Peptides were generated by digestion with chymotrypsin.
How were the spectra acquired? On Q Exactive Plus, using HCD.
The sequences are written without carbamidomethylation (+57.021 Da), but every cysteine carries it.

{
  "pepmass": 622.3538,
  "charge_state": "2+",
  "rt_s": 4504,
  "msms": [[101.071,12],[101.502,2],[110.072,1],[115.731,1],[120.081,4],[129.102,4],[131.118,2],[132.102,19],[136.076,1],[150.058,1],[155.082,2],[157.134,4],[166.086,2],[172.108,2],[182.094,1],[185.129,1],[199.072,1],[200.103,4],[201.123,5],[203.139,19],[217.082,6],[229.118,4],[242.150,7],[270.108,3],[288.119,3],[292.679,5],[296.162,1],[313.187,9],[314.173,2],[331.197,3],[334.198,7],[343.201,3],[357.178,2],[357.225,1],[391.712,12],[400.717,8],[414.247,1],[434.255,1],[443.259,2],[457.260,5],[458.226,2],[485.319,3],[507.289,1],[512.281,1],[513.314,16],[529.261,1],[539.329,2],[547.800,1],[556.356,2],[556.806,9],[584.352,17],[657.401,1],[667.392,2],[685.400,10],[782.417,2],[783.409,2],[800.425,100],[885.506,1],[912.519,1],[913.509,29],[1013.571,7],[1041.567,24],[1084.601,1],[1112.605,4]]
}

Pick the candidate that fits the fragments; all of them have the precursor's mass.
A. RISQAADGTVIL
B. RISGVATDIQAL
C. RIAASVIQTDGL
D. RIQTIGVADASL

Option B: RISGVATDIQAL. b and y ions matched: 4 for A, 17 for B, 3 for C and 3 for D.

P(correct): 0.99
Explained peaks:
132.102  y1
203.139  y2
331.197  y3
357.225  b3
414.247  b4
513.314  b5
584.352  b6
292.679  b6(2+)
685.400  b7
343.201  b7(2+)
800.425  b8
400.717  b8(2+)
913.509  b9
457.260  b9(2+)
1041.567  b10
1112.605  b11
556.806  b11(2+)
185.129  y2-H2O
313.187  y3-H2O
314.173  y3-NH3
667.392  b7-H2O
334.198  b7-H2O(2+)
782.417  b8-H2O
391.712  b8-H2O(2+)
512.281  b10-H2O(2+)
547.800  b11-H2O(2+)
485.319  a5
556.356  a6
657.401  a7
1013.571  a10
172.108  QA-CO internal
199.072  TD-H2O internal
200.103  QA internal
201.123  IS internal
217.082  TD internal
229.118  DI internal
242.150  IQ internal
270.108  ATD-H2O internal
288.119  ATD internal
357.178  DIQ internal
458.226  TDIQ internal
101.071  imm(Q)